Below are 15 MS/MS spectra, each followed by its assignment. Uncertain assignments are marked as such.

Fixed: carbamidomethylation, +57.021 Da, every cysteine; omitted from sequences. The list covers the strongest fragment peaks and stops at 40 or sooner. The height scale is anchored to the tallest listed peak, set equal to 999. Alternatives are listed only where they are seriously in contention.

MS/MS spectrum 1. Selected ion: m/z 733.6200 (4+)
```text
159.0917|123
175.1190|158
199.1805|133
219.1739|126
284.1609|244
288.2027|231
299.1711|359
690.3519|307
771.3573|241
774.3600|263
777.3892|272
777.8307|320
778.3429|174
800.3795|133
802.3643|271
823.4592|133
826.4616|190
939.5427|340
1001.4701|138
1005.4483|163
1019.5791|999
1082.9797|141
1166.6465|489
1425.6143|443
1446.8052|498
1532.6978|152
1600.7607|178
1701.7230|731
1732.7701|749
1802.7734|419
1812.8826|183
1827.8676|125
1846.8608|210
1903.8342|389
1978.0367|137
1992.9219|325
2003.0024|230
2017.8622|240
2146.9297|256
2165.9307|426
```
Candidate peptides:
#1 GTRPGIPFLFLEASDRDEPGTANSDLR | highly likely
Matched intensity: 22%
Cleavages seen: 7 of 26
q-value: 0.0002
Protein match: Cadherin-16 (CDH16, O75309)
Marked peaks:
```text
159.0917|123 = ?
175.1190|158 = y1
199.1805|133 = ?
219.1739|126 = ?
284.1609|244 = ?
288.2027|231 = y2
299.1711|359 = ?
690.3519|307 = ?
771.3573|241 = ?
774.3600|263 = ?
777.3892|272 = ?
777.8307|320 = ?
778.3429|174 = ?
800.3795|133 = ?
802.3643|271 = y15^2+
823.4592|133 = ?
826.4616|190 = b8
939.5427|340 = b9
1001.4701|138 = ?
1005.4483|163 = ?
1019.5791|999 = ?
1082.9797|141 = ?
1166.6465|489 = ?
1425.6143|443 = ?
1446.8052|498 = ?
1532.6978|152 = y14
1600.7607|178 = ?
1701.7230|731 = ?
1732.7701|749 = y16
1802.7734|419 = ?
1812.8826|183 = ?
1827.8676|125 = y17-18
1846.8608|210 = ?
1903.8342|389 = ?
1978.0367|137 = ?
1992.9219|325 = y18
2003.0024|230 = ?
2017.8622|240 = ?
2146.9297|256 = ?
2165.9307|426 = ?
```

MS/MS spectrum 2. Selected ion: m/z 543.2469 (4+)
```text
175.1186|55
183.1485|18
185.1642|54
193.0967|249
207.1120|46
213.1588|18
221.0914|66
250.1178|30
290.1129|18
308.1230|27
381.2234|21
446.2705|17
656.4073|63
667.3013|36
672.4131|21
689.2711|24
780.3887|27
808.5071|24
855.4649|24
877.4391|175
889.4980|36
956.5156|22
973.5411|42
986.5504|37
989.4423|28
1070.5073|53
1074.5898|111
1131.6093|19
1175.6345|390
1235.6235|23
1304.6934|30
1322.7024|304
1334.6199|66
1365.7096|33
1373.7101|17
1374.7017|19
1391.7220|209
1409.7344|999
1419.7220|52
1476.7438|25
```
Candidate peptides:
#1 FPAEDEFPDLSAHNNHMAK | about even
Marked peaks:
```text
175.1186|55 = ?
183.1485|18 = ?
185.1642|54 = ?
193.0967|249 = ?
207.1120|46 = ?
213.1588|18 = ?
221.0914|66 = ?
250.1178|30 = ?
290.1129|18 = ?
308.1230|27 = ?
381.2234|21 = ?
446.2705|17 = ?
656.4073|63 = ?
667.3013|36 = ?
672.4131|21 = ?
689.2711|24 = b6
780.3887|27 = ?
808.5071|24 = ?
855.4649|24 = ?
877.4391|175 = ?
889.4980|36 = ?
956.5156|22 = ?
973.5411|42 = ?
986.5504|37 = ?
989.4423|28 = ?
1070.5073|53 = ?
1074.5898|111 = ?
1131.6093|19 = ?
1175.6345|390 = ?
1235.6235|23 = ?
1304.6934|30 = ?
1322.7024|304 = ?
1334.6199|66 = y12
1365.7096|33 = ?
1373.7101|17 = ?
1374.7017|19 = ?
1391.7220|209 = ?
1409.7344|999 = ?
1419.7220|52 = ?
1476.7438|25 = ?
```

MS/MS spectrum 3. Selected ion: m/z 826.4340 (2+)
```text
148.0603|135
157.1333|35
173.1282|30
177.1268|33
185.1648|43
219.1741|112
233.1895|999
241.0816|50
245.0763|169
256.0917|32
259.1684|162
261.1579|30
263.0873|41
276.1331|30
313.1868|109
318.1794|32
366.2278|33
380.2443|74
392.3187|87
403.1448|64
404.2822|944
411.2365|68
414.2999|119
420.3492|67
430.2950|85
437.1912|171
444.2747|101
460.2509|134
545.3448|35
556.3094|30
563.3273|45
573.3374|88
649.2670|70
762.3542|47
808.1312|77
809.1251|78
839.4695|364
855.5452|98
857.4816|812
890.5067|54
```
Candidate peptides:
#1 AIQFLLGFLLGSEED | highly likely
Matched intensity: 14%
Cleavages seen: 6 of 14
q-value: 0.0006
Protein match: Inositol polyphosphate 5-phosphatase OCRL (OCRL, Q01968)
Marked peaks:
```text
148.0603|135 = ?
157.1333|35 = a2
173.1282|30 = ?
177.1268|33 = ?
185.1648|43 = ?
219.1741|112 = ?
233.1895|999 = ?
241.0816|50 = ?
245.0763|169 = y2-18
256.0917|32 = ?
259.1684|162 = ?
261.1579|30 = ?
263.0873|41 = y2
276.1331|30 = ?
313.1868|109 = b3
318.1794|32 = ?
366.2278|33 = ?
380.2443|74 = ?
392.3187|87 = ?
403.1448|64 = ?
404.2822|944 = ?
411.2365|68 = ?
414.2999|119 = ?
420.3492|67 = ?
430.2950|85 = ?
437.1912|171 = ?
444.2747|101 = ?
460.2509|134 = b4
545.3448|35 = a5
556.3094|30 = b5-17
563.3273|45 = ?
573.3374|88 = b5
649.2670|70 = y6
762.3542|47 = y7
808.1312|77 = ?
809.1251|78 = ?
839.4695|364 = ?
855.5452|98 = ?
857.4816|812 = ?
890.5067|54 = b8
```

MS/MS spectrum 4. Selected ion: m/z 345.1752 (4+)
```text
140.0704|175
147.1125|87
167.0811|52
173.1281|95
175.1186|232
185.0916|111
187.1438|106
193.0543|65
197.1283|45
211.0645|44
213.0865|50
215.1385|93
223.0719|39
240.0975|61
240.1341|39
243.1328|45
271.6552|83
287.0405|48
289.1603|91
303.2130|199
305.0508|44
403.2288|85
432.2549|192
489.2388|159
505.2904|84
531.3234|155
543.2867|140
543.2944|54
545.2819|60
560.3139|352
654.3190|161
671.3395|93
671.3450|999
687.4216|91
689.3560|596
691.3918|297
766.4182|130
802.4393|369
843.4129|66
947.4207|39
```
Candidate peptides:
#1 VKADQDSEAMKR | highly likely
Matched intensity: 11%
Cleavages seen: 4 of 11
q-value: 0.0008
Protein match: Talin-1 (TLN1, Q9Y490)
Marked peaks:
```text
140.0704|175 = ?
147.1125|87 = ?
167.0811|52 = ?
173.1281|95 = ?
175.1186|232 = y1
185.0916|111 = ?
187.1438|106 = ?
193.0543|65 = ?
197.1283|45 = ?
211.0645|44 = ?
213.0865|50 = ?
215.1385|93 = ?
223.0719|39 = ?
240.0975|61 = ?
240.1341|39 = ?
243.1328|45 = ?
271.6552|83 = b5^2+
287.0405|48 = ?
289.1603|91 = ?
303.2130|199 = y2
305.0508|44 = ?
403.2288|85 = ?
432.2549|192 = ?
489.2388|159 = ?
505.2904|84 = y4
531.3234|155 = ?
543.2867|140 = ?
543.2944|54 = ?
545.2819|60 = ?
560.3139|352 = ?
654.3190|161 = ?
671.3395|93 = ?
671.3450|999 = ?
687.4216|91 = ?
689.3560|596 = ?
691.3918|297 = ?
766.4182|130 = ?
802.4393|369 = ?
843.4129|66 = ?
947.4207|39 = y8-17
```

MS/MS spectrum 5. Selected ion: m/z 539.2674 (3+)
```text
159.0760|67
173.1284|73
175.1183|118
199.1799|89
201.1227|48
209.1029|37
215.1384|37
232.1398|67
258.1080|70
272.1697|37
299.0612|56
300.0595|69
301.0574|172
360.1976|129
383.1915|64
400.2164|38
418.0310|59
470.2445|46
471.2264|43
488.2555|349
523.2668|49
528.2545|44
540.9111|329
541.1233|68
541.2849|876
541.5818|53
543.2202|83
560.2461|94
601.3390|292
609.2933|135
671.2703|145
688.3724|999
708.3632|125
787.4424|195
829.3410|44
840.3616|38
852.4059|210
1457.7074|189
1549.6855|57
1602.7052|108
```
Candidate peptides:
#1 ASPDGLCQVSLQQGR | almost certain
Matched intensity: 48%
Cleavages seen: 8 of 14
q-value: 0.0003
Protein match: Laminin subunit alpha-5 (LAMA5, O15230)
Marked peaks:
```text
159.0760|67 = b2
173.1284|73 = internal SL-28
175.1183|118 = y1
199.1799|89 = ?
201.1227|48 = internal SL
209.1029|37 = ?
215.1384|37 = ?
232.1398|67 = y2
258.1080|70 = ?
272.1697|37 = ?
299.0612|56 = ?
300.0595|69 = ?
301.0574|172 = ?
360.1976|129 = y3
383.1915|64 = internal PDGL
400.2164|38 = ?
418.0310|59 = ?
470.2445|46 = y4-18
471.2264|43 = y4-17
488.2555|349 = y4
523.2668|49 = ?
528.2545|44 = ?
540.9111|329 = ?
541.1233|68 = ?
541.2849|876 = ?
541.5818|53 = ?
543.2202|83 = internal PDGLC
560.2461|94 = ?
601.3390|292 = y5
609.2933|135 = ?
671.2703|145 = ?
688.3724|999 = y6
708.3632|125 = ?
787.4424|195 = y7
829.3410|44 = b8
840.3616|38 = ?
852.4059|210 = ?
1457.7074|189 = y13
1549.6855|57 = ?
1602.7052|108 = ?
```

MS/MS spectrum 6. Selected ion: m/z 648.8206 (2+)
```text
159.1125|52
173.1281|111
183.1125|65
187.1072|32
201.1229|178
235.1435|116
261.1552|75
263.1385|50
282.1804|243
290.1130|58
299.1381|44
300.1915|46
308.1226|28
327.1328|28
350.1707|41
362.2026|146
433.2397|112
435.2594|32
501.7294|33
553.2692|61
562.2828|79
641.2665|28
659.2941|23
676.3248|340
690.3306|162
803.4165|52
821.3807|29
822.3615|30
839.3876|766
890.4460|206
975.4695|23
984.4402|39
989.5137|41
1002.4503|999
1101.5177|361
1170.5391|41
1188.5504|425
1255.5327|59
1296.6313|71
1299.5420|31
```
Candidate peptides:
#1 GSYVSIHSSGFR | highly likely
Matched intensity: 13%
Cleavages seen: 5 of 11
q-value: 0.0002
Marked peaks:
```text
159.1125|52 = ?
173.1281|111 = ?
183.1125|65 = ?
187.1072|32 = ?
201.1229|178 = ?
235.1435|116 = ?
261.1552|75 = ?
263.1385|50 = ?
282.1804|243 = ?
290.1130|58 = b3-18
299.1381|44 = ?
300.1915|46 = ?
308.1226|28 = b3
327.1328|28 = ?
350.1707|41 = ?
362.2026|146 = ?
433.2397|112 = ?
435.2594|32 = ?
501.7294|33 = ?
553.2692|61 = y5
562.2828|79 = ?
641.2665|28 = ?
659.2941|23 = ?
676.3248|340 = ?
690.3306|162 = y6
803.4165|52 = y7
821.3807|29 = ?
822.3615|30 = ?
839.3876|766 = ?
890.4460|206 = y8
975.4695|23 = ?
984.4402|39 = ?
989.5137|41 = y9
1002.4503|999 = ?
1101.5177|361 = ?
1170.5391|41 = ?
1188.5504|425 = ?
1255.5327|59 = ?
1296.6313|71 = parent
1299.5420|31 = ?
```

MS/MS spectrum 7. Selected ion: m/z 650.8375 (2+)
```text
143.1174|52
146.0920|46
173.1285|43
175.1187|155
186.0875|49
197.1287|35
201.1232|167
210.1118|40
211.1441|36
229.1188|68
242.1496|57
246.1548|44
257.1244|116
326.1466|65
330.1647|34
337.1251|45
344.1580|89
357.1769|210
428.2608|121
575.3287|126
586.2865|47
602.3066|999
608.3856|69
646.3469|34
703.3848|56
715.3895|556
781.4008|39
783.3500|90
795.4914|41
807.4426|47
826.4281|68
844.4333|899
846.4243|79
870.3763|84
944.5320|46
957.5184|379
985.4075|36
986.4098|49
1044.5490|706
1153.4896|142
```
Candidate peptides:
#1 AGQSLELPCVAR | almost certain
Matched intensity: 73%
Cleavages seen: 7 of 11
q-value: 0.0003
Protein match: Nephrin (NPHS1, O60500)
Marked peaks:
```text
143.1174|52 = ?
146.0920|46 = ?
173.1285|43 = internal SL-28
175.1187|155 = y1
186.0875|49 = internal GQ
197.1287|35 = ?
201.1232|167 = internal SL
210.1118|40 = ?
211.1441|36 = internal LP
229.1188|68 = ?
242.1496|57 = ?
246.1548|44 = y2
257.1244|116 = b3
326.1466|65 = b4-18
330.1647|34 = internal SLE
337.1251|45 = ?
344.1580|89 = b4
357.1769|210 = ?
428.2608|121 = ?
575.3287|126 = ?
586.2865|47 = b6
602.3066|999 = y5
608.3856|69 = ?
646.3469|34 = ?
703.3848|56 = ?
715.3895|556 = y6
781.4008|39 = ?
783.3500|90 = ?
795.4914|41 = ?
807.4426|47 = ?
826.4281|68 = y7-18
844.4333|899 = y7
846.4243|79 = ?
870.3763|84 = ?
944.5320|46 = ?
957.5184|379 = y8
985.4075|36 = ?
986.4098|49 = ?
1044.5490|706 = y9
1153.4896|142 = ?
```

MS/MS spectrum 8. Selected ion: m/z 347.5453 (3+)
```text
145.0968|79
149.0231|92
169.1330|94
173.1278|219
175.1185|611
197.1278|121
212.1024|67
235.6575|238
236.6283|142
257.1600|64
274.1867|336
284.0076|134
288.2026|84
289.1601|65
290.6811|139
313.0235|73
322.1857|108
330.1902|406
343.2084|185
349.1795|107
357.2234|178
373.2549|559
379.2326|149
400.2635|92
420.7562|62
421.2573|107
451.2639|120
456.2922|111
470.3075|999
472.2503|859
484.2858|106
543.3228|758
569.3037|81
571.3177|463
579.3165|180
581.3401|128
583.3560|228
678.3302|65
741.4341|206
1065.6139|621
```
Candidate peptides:
#1 SIRDVPVVR | almost certain
Matched intensity: 62%
Cleavages seen: 7 of 8
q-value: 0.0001
Protein match: Exostosin-2 (EXT2, Q93063)
Marked peaks:
```text
145.0968|79 = ?
149.0231|92 = ?
169.1330|94 = internal VP-28
173.1278|219 = a2
175.1185|611 = y1
197.1278|121 = internal VP
212.1024|67 = ?
235.6575|238 = y4^2+
236.6283|142 = b4^2+
257.1600|64 = y2-17
274.1867|336 = y2
284.0076|134 = ?
288.2026|84 = ?
289.1601|65 = ?
290.6811|139 = ?
313.0235|73 = ?
322.1857|108 = ?
330.1902|406 = ?
343.2084|185 = ?
349.1795|107 = ?
357.2234|178 = b3
373.2549|559 = y3
379.2326|149 = ?
400.2635|92 = ?
420.7562|62 = y7^2+
421.2573|107 = ?
451.2639|120 = ?
456.2922|111 = ?
470.3075|999 = y4
472.2503|859 = b4
484.2858|106 = internal IRDV
543.3228|758 = a5
569.3037|81 = ?
571.3177|463 = b5
579.3165|180 = ?
581.3401|128 = ?
583.3560|228 = ?
678.3302|65 = ?
741.4341|206 = ?
1065.6139|621 = ?
```

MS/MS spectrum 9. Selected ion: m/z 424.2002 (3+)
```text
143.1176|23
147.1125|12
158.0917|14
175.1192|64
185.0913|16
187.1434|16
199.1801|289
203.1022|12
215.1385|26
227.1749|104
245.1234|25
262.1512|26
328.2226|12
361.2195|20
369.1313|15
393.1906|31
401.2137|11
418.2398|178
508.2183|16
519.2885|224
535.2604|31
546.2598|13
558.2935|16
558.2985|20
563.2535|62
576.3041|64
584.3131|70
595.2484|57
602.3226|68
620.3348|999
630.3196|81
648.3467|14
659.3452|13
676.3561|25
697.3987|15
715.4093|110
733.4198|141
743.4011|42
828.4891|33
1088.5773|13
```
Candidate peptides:
#1 YRNELSDMSR | highly likely
Matched intensity: 11%
Cleavages seen: 6 of 9
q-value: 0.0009
Protein match: Huntingtin-interacting protein 1 (HIP1, O00291)
Marked peaks:
```text
143.1176|23 = ?
147.1125|12 = ?
158.0917|14 = y1-17
175.1192|64 = y1
185.0913|16 = ?
187.1434|16 = ?
199.1801|289 = ?
203.1022|12 = ?
215.1385|26 = ?
227.1749|104 = ?
245.1234|25 = y2-17
262.1512|26 = y2
328.2226|12 = ?
361.2195|20 = ?
369.1313|15 = ?
393.1906|31 = y3
401.2137|11 = ?
418.2398|178 = ?
508.2183|16 = y4
519.2885|224 = ?
535.2604|31 = a4
546.2598|13 = ?
558.2935|16 = ?
558.2985|20 = ?
563.2535|62 = b4
576.3041|64 = ?
584.3131|70 = ?
595.2484|57 = y5
602.3226|68 = ?
620.3348|999 = ?
630.3196|81 = ?
648.3467|14 = ?
659.3452|13 = ?
676.3561|25 = ?
697.3987|15 = ?
715.4093|110 = ?
733.4198|141 = ?
743.4011|42 = ?
828.4891|33 = ?
1088.5773|13 = ?
```

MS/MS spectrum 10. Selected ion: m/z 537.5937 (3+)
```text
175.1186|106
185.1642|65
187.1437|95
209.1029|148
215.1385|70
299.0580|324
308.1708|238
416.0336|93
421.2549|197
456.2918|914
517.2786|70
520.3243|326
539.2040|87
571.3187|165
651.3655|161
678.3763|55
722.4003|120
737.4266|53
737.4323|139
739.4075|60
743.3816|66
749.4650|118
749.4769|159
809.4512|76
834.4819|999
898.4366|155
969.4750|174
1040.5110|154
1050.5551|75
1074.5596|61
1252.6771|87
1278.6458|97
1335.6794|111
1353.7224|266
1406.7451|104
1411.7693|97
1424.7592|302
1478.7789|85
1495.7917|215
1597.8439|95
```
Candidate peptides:
#1 GSMGPMGPSPDLSHIK | highly likely
Matched intensity: 6%
Cleavages seen: 4 of 15
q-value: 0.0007
Protein match: Collagen and calcium-binding EGF domain-containing protein 1 (CCBE1, Q6UXH8)
Marked peaks:
```text
175.1186|106 = ?
185.1642|65 = ?
187.1437|95 = ?
209.1029|148 = ?
215.1385|70 = ?
299.0580|324 = ?
308.1708|238 = ?
416.0336|93 = ?
421.2549|197 = ?
456.2918|914 = ?
517.2786|70 = y10-17^2+
520.3243|326 = ?
539.2040|87 = ?
571.3187|165 = ?
651.3655|161 = ?
678.3763|55 = ?
722.4003|120 = ?
737.4266|53 = ?
737.4323|139 = ?
739.4075|60 = ?
743.3816|66 = ?
749.4650|118 = ?
749.4769|159 = ?
809.4512|76 = y7
834.4819|999 = ?
898.4366|155 = ?
969.4750|174 = ?
1040.5110|154 = ?
1050.5551|75 = y10
1074.5596|61 = ?
1252.6771|87 = ?
1278.6458|97 = y12
1335.6794|111 = y13
1353.7224|266 = ?
1406.7451|104 = ?
1411.7693|97 = ?
1424.7592|302 = ?
1478.7789|85 = ?
1495.7917|215 = ?
1597.8439|95 = ?
```

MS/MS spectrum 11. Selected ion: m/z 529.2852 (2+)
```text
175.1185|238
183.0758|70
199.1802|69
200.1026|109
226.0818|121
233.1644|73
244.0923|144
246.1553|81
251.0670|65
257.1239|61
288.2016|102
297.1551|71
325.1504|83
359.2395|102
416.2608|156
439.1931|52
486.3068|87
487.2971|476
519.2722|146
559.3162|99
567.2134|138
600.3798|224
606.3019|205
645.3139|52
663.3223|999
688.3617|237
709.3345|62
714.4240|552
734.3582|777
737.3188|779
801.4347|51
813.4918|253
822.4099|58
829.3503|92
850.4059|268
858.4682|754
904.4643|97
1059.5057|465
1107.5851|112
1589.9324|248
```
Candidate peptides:
#1 AQGLEAELAR | almost certain
Matched intensity: 20%
Cleavages seen: 7 of 9
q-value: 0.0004
Protein match: Rootletin (CROCC, Q5TZA2)
Marked peaks:
```text
175.1185|238 = y1
183.0758|70 = b2-17
199.1802|69 = ?
200.1026|109 = b2
226.0818|121 = ?
233.1644|73 = ?
244.0923|144 = ?
246.1553|81 = y2
251.0670|65 = ?
257.1239|61 = b3
288.2016|102 = ?
297.1551|71 = ?
325.1504|83 = ?
359.2395|102 = y3
416.2608|156 = ?
439.1931|52 = ?
486.3068|87 = ?
487.2971|476 = ?
519.2722|146 = ?
559.3162|99 = y5
567.2134|138 = ?
600.3798|224 = ?
606.3019|205 = ?
645.3139|52 = ?
663.3223|999 = ?
688.3617|237 = y6
709.3345|62 = ?
714.4240|552 = ?
734.3582|777 = ?
737.3188|779 = ?
801.4347|51 = ?
813.4918|253 = ?
822.4099|58 = ?
829.3503|92 = ?
850.4059|268 = ?
858.4682|754 = y8
904.4643|97 = ?
1059.5057|465 = ?
1107.5851|112 = ?
1589.9324|248 = ?
```

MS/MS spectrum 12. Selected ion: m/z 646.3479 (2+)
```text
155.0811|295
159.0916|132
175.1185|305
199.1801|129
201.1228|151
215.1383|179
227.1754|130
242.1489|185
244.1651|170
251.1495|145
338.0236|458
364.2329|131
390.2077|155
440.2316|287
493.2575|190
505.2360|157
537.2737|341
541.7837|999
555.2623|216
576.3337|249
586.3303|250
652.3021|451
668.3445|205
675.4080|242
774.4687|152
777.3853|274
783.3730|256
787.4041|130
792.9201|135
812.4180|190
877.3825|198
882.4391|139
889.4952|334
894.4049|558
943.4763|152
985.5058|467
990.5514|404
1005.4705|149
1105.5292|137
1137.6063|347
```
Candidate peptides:
#1 GPFTDVVTTNLK | almost certain
Matched intensity: 20%
Cleavages seen: 6 of 11
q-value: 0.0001
Marked peaks:
```text
155.0811|295 = b2
159.0916|132 = ?
175.1185|305 = ?
199.1801|129 = ?
201.1228|151 = ?
215.1383|179 = ?
227.1754|130 = ?
242.1489|185 = ?
244.1651|170 = ?
251.1495|145 = ?
338.0236|458 = ?
364.2329|131 = ?
390.2077|155 = ?
440.2316|287 = ?
493.2575|190 = ?
505.2360|157 = ?
537.2737|341 = ?
541.7837|999 = ?
555.2623|216 = ?
576.3337|249 = y5
586.3303|250 = ?
652.3021|451 = ?
668.3445|205 = ?
675.4080|242 = y6
774.4687|152 = y7
777.3853|274 = ?
783.3730|256 = ?
787.4041|130 = ?
792.9201|135 = ?
812.4180|190 = ?
877.3825|198 = ?
882.4391|139 = ?
889.4952|334 = y8
894.4049|558 = ?
943.4763|152 = ?
985.5058|467 = ?
990.5514|404 = y9
1005.4705|149 = ?
1105.5292|137 = ?
1137.6063|347 = y10
```

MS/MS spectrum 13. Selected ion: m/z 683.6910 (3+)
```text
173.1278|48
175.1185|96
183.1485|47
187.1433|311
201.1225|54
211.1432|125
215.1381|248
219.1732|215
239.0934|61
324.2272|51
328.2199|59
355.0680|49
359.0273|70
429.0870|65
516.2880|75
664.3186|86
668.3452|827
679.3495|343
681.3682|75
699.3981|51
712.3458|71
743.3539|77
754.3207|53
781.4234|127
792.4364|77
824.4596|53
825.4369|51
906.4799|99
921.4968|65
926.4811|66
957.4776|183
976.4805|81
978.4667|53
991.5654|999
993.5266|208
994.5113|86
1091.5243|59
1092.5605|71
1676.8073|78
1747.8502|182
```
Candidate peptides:
#1 TIKDLQEEVSNLYNNIR | almost certain
Matched intensity: 32%
Cleavages seen: 9 of 16
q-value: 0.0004
Protein match: E3 UFM1-protein ligase 1 (UFL1, O94874)
Marked peaks:
```text
173.1278|48 = ?
175.1185|96 = y1
183.1485|47 = ?
187.1433|311 = a2
201.1225|54 = ?
211.1432|125 = ?
215.1381|248 = b2
219.1732|215 = ?
239.0934|61 = ?
324.2272|51 = ?
328.2199|59 = ?
355.0680|49 = ?
359.0273|70 = ?
429.0870|65 = ?
516.2880|75 = y4
664.3186|86 = ?
668.3452|827 = ?
679.3495|343 = y5
681.3682|75 = ?
699.3981|51 = b6
712.3458|71 = ?
743.3539|77 = ?
754.3207|53 = ?
781.4234|127 = ?
792.4364|77 = y6
824.4596|53 = ?
825.4369|51 = ?
906.4799|99 = y7
921.4968|65 = ?
926.4811|66 = ?
957.4776|183 = b8
976.4805|81 = y8-17
978.4667|53 = ?
991.5654|999 = ?
993.5266|208 = y8
994.5113|86 = ?
1091.5243|59 = ?
1092.5605|71 = y9
1676.8073|78 = ?
1747.8502|182 = ?
```

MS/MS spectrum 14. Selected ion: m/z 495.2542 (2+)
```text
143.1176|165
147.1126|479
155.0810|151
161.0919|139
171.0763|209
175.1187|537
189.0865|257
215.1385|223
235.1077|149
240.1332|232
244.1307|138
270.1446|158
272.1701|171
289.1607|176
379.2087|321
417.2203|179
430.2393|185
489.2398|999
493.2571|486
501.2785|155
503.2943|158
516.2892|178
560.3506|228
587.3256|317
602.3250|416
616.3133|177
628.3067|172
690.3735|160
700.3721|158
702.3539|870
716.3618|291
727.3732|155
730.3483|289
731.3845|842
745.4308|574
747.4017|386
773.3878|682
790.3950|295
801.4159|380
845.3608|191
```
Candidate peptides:
#1 STVDAVQGGR | almost certain
Matched intensity: 27%
Cleavages seen: 7 of 9
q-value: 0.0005
Protein match: E3 ubiquitin-protein ligase RNF31 (RNF31, Q96EP0)
Marked peaks:
```text
143.1176|165 = ?
147.1126|479 = ?
155.0810|151 = ?
161.0919|139 = a2
171.0763|209 = b2-18
175.1187|537 = y1
189.0865|257 = b2
215.1385|223 = ?
235.1077|149 = ?
240.1332|232 = ?
244.1307|138 = ?
270.1446|158 = b3-18
272.1701|171 = ?
289.1607|176 = y3
379.2087|321 = ?
417.2203|179 = y4
430.2393|185 = ?
489.2398|999 = ?
493.2571|486 = ?
501.2785|155 = ?
503.2943|158 = ?
516.2892|178 = y5
560.3506|228 = ?
587.3256|317 = y6
602.3250|416 = ?
616.3133|177 = ?
628.3067|172 = ?
690.3735|160 = ?
700.3721|158 = ?
702.3539|870 = y7
716.3618|291 = ?
727.3732|155 = ?
730.3483|289 = ?
731.3845|842 = ?
745.4308|574 = ?
747.4017|386 = ?
773.3878|682 = ?
790.3950|295 = ?
801.4159|380 = y8
845.3608|191 = ?
```

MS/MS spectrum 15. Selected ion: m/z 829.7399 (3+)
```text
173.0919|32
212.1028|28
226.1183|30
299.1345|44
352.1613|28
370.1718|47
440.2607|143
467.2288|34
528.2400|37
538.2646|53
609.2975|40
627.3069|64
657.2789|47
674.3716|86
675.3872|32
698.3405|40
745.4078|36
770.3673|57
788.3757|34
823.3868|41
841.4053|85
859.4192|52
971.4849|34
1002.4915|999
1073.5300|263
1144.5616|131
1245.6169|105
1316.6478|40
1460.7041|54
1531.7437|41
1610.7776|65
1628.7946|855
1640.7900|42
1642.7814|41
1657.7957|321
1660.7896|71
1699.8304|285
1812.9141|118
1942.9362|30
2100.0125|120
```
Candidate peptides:
#1 ATGSAGTEIAPAGSATAAPCAPHPAPR | almost certain
Matched intensity: 82%
Cleavages seen: 16 of 26
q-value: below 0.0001
Protein match: Dendrin (DDN, O94850)
Marked peaks:
```text
173.0919|32 = b2
212.1028|28 = b3-18
226.1183|30 = internal PAG
299.1345|44 = b4-18
352.1613|28 = ?
370.1718|47 = b5-18
440.2607|143 = y4
467.2288|34 = ?
528.2400|37 = b7-18
538.2646|53 = ?
609.2975|40 = ?
627.3069|64 = ?
657.2789|47 = b8-18
674.3716|86 = y6
675.3872|32 = ?
698.3405|40 = ?
745.4078|36 = y7
770.3673|57 = b9-18
788.3757|34 = b9
823.3868|41 = ?
841.4053|85 = b10-18
859.4192|52 = b10
971.4849|34 = y20^2+
1002.4915|999 = y9
1073.5300|263 = y10
1144.5616|131 = y11
1245.6169|105 = y12
1316.6478|40 = y13
1460.7041|54 = y15
1531.7437|41 = y16
1610.7776|65 = y17-18
1628.7946|855 = y17
1640.7900|42 = ?
1642.7814|41 = ?
1657.7957|321 = ?
1660.7896|71 = ?
1699.8304|285 = y18
1812.9141|118 = y19
1942.9362|30 = ?
2100.0125|120 = y22
```

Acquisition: Species: Homo sapiens. Digested with trypsin. These spectra were measured on Q Exactive.